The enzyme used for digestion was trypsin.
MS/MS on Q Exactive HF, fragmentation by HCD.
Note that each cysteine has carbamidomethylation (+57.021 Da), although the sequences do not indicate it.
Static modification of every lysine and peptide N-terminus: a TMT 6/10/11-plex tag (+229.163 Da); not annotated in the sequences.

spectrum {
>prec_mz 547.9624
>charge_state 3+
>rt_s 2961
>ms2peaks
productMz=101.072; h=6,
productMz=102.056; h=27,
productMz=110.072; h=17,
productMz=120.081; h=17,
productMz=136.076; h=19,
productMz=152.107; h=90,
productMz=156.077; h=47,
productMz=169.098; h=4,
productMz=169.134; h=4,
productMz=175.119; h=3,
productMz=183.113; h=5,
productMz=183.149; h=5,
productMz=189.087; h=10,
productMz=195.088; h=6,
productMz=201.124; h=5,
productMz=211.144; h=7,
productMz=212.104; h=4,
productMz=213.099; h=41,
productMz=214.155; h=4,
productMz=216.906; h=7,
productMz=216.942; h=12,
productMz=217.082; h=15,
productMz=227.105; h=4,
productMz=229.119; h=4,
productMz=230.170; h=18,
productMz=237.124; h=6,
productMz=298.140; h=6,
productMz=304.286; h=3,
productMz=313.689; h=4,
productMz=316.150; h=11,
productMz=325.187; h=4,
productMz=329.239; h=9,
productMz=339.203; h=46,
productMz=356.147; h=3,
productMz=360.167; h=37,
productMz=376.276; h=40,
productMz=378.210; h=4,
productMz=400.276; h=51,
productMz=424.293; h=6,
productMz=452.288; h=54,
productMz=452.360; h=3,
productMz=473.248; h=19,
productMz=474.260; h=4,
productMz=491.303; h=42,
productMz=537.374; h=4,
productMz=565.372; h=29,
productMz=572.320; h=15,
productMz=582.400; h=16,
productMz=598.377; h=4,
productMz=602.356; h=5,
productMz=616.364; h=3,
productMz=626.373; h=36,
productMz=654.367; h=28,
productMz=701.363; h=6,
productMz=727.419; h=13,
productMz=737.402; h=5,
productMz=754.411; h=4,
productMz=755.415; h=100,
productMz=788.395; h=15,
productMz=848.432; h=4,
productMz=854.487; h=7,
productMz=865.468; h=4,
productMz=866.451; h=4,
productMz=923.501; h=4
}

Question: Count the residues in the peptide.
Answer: 13 residues.

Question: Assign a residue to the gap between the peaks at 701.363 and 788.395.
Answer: The step is 87.032; serine (S) has residue mass 87.032 and matches it.

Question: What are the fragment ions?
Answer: y1 +H (156.077); y2 +G (213.099); y3 +F (360.167); y4 +I (473.248); y5 +V (572.320); y6 +E (701.363); y7 +S (788.395); b1 +V (329.239); b2 +A (400.276); b4 +PE (626.373); b5 +E (755.415); b6 +V (854.487); y2-H2O (195.088); b5-H2O (737.402); b7-H2O (923.501); a4 (598.377); a5 (727.419); internal AP (169.098); internal SE-CO (189.087); internal EV-CO (201.124); internal SE (217.082); internal PE (227.105); internal EV (229.119); internal APE (298.140); internal EVS (316.150); internal PEE (356.147); imm. E (102.056); imm. H (110.072); imm. F (120.081); cleaved tag (230.170)

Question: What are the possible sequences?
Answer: VAPEEVSEVIFGH
Estimated confidence: confident

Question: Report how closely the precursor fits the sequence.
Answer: Calculated m/z 547.9610 implies an error of +2.5 ppm.

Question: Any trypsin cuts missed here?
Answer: There are none.

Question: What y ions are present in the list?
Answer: y1, y2, y3, y4, y5, y6 and y7.

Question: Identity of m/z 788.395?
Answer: Ion y7 is the peak at m/z 788.395: the last 7 residues (SEVIFGH), charge 1+.